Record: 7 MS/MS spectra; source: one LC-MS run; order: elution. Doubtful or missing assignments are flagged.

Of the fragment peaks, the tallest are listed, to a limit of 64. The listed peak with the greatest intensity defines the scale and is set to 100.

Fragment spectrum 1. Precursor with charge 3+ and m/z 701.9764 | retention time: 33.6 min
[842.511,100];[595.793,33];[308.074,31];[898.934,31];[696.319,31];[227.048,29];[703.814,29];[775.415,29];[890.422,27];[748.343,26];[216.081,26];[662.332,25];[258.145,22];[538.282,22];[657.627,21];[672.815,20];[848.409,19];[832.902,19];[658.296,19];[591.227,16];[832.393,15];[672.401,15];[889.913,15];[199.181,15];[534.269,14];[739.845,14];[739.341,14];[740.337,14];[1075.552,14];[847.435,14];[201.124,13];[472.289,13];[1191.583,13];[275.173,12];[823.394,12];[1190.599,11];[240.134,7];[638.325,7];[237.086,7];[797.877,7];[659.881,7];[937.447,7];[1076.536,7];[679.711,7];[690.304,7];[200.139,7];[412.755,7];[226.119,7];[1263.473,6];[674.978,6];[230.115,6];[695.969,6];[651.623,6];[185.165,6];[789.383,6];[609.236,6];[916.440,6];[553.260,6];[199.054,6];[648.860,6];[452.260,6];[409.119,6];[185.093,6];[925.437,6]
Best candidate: C(+57.02)M(+15.99)TTVSW(+31.99)DGDKLQC(+57.02)VQK (90%)
Formula: C85H138N24O32S3; Theoretical neutral mass: 2102.9071 Da
Annotated peaks: [(201.124, "int. TV"), (258.145, "y2-17"), (275.173, "y2"), (308.074, "b2"), (409.119, "b3"), (452.260, "y7^2"), (534.269, "y4"), (538.282, "y9^2"), (591.227, "b5-18"), (595.793, "y10^2"), (609.236, "b5"), (662.332, "y5"), (695.969, "precursor-18^3"), (696.319, "y11-17^2"), (739.341, "y12-18^2"), (739.845, "y12-17^2"), (748.343, "y12^2"), (775.415, "y6"), (797.877, "y13^2"), (848.409, "y14^2"), (889.913, "y15-18^2"), (890.422, "y15-17^2"), (898.934, "y15^2"), (1075.552, "y9"), (1190.599, "y10")]

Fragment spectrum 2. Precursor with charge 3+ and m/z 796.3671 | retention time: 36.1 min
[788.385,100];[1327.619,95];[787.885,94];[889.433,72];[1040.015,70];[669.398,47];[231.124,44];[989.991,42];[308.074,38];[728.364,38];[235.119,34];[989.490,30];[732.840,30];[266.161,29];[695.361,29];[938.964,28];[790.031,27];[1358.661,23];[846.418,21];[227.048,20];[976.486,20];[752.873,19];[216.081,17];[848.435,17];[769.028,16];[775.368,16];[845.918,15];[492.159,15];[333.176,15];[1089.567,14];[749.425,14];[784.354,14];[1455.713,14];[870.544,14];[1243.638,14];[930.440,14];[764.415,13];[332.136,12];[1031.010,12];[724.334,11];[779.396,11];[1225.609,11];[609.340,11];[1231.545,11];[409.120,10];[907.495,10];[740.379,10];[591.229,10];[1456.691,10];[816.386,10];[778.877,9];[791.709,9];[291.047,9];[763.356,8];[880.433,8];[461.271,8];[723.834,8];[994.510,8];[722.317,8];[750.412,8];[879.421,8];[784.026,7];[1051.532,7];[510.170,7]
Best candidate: C(+57.02)M(+15.99)TTVSWDGDKLQC(+57.02)VQKGEK via the M+1 peak (99%)
Formula: C98H160N28O35S3; Theoretical neutral mass: 2385.0763 Da
Annotated peaks: [(308.074, "b2"), (333.176, "y3"), (409.120, "b3"), (461.271, "y4"), (492.159, "b4-18"), (510.170, "b4"), (591.229, "b5-18"), (609.340, "y10^2"), (695.361, "y12^2"), (752.873, "y13^2"), (790.031, "precursor-18^3"), (845.918, "y14^2"), (846.418, "y14^2 13C"), (848.435, "y7"), (880.433, "y15-18^2"), (889.433, "y15^2"), (930.440, "y16-17^2"), (938.964, "y16^2"), (976.486, "y8"), (989.490, "y17^2"), (989.991, "y17^2 13C"), (1031.010, "y18-18^2"), (1040.015, "y18^2"), (1089.567, "y9")]

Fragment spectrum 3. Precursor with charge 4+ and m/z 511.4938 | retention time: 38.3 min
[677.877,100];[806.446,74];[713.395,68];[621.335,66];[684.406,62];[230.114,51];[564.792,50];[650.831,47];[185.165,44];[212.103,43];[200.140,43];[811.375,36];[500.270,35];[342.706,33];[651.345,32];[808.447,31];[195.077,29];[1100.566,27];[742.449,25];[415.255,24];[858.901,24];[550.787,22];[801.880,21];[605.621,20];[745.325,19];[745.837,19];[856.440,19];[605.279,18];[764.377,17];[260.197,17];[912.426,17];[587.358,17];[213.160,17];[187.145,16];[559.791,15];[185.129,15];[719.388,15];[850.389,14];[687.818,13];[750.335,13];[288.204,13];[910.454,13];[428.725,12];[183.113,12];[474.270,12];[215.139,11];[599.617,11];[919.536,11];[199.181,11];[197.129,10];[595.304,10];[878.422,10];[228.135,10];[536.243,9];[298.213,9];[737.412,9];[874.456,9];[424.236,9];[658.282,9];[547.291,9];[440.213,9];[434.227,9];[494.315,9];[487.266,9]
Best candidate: no confident match

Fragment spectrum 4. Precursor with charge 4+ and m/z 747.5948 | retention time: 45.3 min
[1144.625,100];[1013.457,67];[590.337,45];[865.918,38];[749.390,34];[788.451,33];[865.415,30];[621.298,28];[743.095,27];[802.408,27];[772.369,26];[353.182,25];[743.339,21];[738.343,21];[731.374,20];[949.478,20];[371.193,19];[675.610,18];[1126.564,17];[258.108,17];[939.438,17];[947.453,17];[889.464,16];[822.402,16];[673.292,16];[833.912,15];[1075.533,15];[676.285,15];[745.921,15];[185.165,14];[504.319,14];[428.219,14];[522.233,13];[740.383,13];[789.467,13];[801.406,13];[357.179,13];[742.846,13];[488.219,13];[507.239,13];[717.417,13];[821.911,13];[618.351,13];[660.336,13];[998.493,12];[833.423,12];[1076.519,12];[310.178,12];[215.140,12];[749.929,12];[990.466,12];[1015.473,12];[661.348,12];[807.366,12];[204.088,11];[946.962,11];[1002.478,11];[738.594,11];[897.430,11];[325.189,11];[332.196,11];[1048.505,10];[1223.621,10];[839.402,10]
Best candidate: QDKHYGYNSYSVSNSEKDIM(+15.99)AEIYK via the M+2 peak (60%); alternatively QDKHYGYN(+0.98)SYSVSNSEKDIM(+15.99)AEIYK via the M+1 peak (15%); alternatively Q(+0.98)DKHYGYNSYSVSNSEKDIM(+15.99)AEIYK via the M+1 peak (10%)
Annotated peaks, taking the likeliest candidate: [(310.178, "y2"), (742.846, "precursor-17^4"), (743.095, "precursor-17^4 13C"), (743.339, "precursor-17^4 13C2"), (772.369, "y13^2"), (821.911, "y14^2"), (833.423, "y15-64^2"), (865.415, "y15^2"), (865.918, "y15^2 13C"), (946.962, "y16^2"), (990.466, "y17^2"), (998.493, "y8"), (1126.564, "y9")]

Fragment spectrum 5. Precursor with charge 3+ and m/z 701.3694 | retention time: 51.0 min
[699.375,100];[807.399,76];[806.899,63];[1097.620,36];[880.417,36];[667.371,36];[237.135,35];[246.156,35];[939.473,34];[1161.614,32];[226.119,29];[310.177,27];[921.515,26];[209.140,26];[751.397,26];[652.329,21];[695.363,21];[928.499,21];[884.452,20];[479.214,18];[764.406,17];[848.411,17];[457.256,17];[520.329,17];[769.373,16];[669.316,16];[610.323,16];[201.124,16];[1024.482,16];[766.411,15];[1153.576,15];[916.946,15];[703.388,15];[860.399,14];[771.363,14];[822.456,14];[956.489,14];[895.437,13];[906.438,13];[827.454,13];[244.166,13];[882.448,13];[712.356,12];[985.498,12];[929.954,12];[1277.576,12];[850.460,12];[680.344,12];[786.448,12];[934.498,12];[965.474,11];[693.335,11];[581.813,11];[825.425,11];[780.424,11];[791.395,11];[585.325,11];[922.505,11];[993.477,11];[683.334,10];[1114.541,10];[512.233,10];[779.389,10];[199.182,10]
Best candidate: LRHLYTSGPHGLSSC(+57.02)FLR via the M+1 peak (70%)
Annotated peaks: [(520.329, "b4"), (581.813, "b10^2"), (610.323, "b11^2"), (695.363, "precursor-17^3"), (769.373, "y6"), (882.448, "y7"), (928.499, "b8"), (939.473, "y8"), (985.498, "y17-18^2")]

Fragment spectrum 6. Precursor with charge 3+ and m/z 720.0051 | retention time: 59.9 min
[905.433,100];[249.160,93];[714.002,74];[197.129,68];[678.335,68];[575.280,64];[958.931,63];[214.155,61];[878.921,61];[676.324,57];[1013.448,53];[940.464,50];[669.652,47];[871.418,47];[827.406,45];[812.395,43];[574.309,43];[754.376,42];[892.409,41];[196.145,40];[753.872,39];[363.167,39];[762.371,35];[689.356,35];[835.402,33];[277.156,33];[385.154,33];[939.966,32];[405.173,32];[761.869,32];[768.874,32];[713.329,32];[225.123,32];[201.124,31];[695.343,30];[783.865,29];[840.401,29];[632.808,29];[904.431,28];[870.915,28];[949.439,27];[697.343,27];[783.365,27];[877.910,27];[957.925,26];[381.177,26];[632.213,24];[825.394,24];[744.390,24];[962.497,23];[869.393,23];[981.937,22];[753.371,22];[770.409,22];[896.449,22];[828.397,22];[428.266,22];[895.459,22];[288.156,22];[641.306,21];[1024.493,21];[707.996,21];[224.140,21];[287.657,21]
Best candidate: QLC(+57.02)SFEIYEVPW(+31.99)ENRR (30%)
Annotated peaks: [(214.155, "a2"), (224.140, "b2-18"), (225.123, "b2-17"), (287.657, "y4^2"), (385.154, "b3-17"), (574.309, "y4"), (697.343, "y10^2"), (714.002, "precursor-18^3"), (761.869, "y11^2"), (762.371, "y11^2 13C"), (835.402, "y12^2"), (871.418, "y6-18"), (878.921, "y13^2"), (958.931, "y14^2")]

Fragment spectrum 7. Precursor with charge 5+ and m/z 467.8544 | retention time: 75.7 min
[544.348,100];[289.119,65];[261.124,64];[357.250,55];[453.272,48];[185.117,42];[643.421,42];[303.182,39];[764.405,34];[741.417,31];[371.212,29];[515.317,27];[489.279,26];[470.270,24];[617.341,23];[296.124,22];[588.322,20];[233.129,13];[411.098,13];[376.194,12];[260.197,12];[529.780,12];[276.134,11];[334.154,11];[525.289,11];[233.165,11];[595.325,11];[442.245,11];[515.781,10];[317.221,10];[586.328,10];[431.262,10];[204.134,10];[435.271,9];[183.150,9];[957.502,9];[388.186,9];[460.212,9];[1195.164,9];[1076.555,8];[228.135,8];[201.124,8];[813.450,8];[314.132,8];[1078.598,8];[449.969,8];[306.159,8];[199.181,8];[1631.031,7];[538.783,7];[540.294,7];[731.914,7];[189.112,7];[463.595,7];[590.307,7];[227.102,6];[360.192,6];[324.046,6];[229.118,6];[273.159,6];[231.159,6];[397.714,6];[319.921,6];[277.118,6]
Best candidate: ESKKEDLVFIFWAPESAPLK via the M+1 peak (90%)
Formula: C111H168N24O31; Theoretical neutral mass: 2333.2307 Da
Annotated peaks: [(228.135, "b4-18^2"), (260.197, "y2"), (357.250, "y3"), (371.212, "y7^2"), (515.317, "y5"), (529.780, "b9-18^2"), (538.783, "b9^2"), (586.328, "b10-18^2"), (595.325, "b10^2"), (741.417, "y7"), (1076.555, "b9")]

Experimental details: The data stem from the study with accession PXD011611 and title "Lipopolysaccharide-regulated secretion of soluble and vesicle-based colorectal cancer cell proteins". The sample under study is from Homo sapiens. Six colorectal cancer cell lines were exposed to lipopolysaccharide or left untreated to mimic perioperative bacterial product exposure. Their secretomes were split into soluble and extracellular vesicle fractions and profiled by label-free proteomics. Experimental condition: health: colorectal cancer. Enzyme: trypsin. Acquisition: HCD on Q Exactive.